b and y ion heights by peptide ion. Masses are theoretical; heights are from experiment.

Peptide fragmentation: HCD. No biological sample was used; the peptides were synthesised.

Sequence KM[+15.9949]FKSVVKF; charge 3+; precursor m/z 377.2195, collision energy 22
166.086  0.79 [y1+]
246.663  0.07 [y4++]
276.138  0.05 [b2+]
290.179  0.25 [y5++]
294.181  0.42 [y2+]
319.670  0.13 [b5++]
354.226  0.04 [y6++]
369.204  0.18 [b6++]
393.250  1.00 [y3+]
418.739  0.11 [b7++]
423.206  0.29 [b3+]
427.760  0.17 [y7++]
482.786  0.46 [b8++]
501.278  0.48 [y8++]
551.301  0.46 [b4+]
579.350  0.53 [y5+]
638.333  0.03 [b5+]
707.445  0.05 [y6+]
737.401  0.07 [b6+]
836.470  0.24 [b7+]

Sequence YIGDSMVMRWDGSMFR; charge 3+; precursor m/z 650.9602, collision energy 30
175.119  0.02 [y1+]
277.155  0.05 [b2+]
334.176  0.01 [b3+]
449.203  0.01 [b4+]
527.748  0.01 [y8++]
597.281  0.07 [y5+]
642.802  0.03 [y10++]
708.323  0.04 [y11++]
751.839  0.22 [y12++]
809.352  0.05 [y13++]
837.863  1.00 [y14++]
894.405  0.11 [y15++]
898.388  0.01 [y7+]

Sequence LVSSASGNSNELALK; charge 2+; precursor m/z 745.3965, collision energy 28
147.113  0.34 [y1+]
213.160  0.07 [b2+]
260.197  0.32 [y2+]
300.192  0.05 [b3+]
331.234  0.41 [y3+]
444.318  0.25 [y4+]
458.261  0.08 [b5+]
473.254  0.03 [y9++]
516.770  0.10 [y10++]
545.293  0.04 [b6+]
573.361  0.08 [y5+]
602.314  0.03 [b7+]
639.320  0.02 [y13++]
687.404  0.17 [y6+]
774.436  0.29 [y7+]
803.389  0.03 [b9+]
888.479  0.32 [y8+]
945.500  0.85 [y9+]
1032.532  1.00 [y10+]
1046.475  0.08 [b11+]
1103.569  0.04 [y11+]
1159.559  0.05 [b12+]
1190.601  0.05 [y12+]
1230.596  0.03 [b13+]
1277.633  0.03 [y13+]

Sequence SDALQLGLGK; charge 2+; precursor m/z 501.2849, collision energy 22
147.113  0.05 [y1+]
203.066  0.84 [b2+]
204.134  0.40 [y2+]
274.103  1.00 [b3+]
308.195  0.02 [y6++]
317.218  0.10 [y3+]
364.737  0.07 [y7++]
374.240  0.47 [y4+]
387.187  0.34 [b4+]
400.255  0.31 [y8++]
457.769  0.05 [y9++]
487.324  0.58 [y5+]
515.246  0.14 [b5+]
615.382  0.97 [y6+]
628.330  0.10 [b6+]
685.352  0.04 [b7+]
728.466  0.48 [y7+]
798.436  0.09 [b8+]
799.504  0.61 [y8+]
855.457  0.02 [b9+]
914.531  0.04 [y9+]

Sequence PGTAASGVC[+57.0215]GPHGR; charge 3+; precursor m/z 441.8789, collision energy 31
155.081  0.35 [b2+]
175.119  0.09 [y1+]
232.140  0.30 [y2+]
233.630  0.08 [y4++]
256.129  0.23 [b3+]
262.140  0.11 [y5++]
327.166  0.12 [b4+]
342.156  0.42 [y6++]
369.199  0.09 [y3+]
391.690  0.09 [y7++]
398.203  0.08 [b5+]
420.201  0.22 [y8++]
463.717  0.46 [y9++]
466.252  0.37 [y4+]
485.235  0.04 [b6+]
499.235  0.40 [y10++]
523.274  0.81 [y5+]
534.754  0.26 [y11++]
542.257  0.18 [b7+]
585.278  0.15 [y12++]
613.788  0.22 [y13++]
641.325  0.07 [b8+]
683.304  1.00 [y6+]
782.373  0.12 [y7+]
839.394  0.30 [y8+]
926.426  0.40 [y9+]
997.463  0.14 [y10+]
1068.500  0.03 [y11+]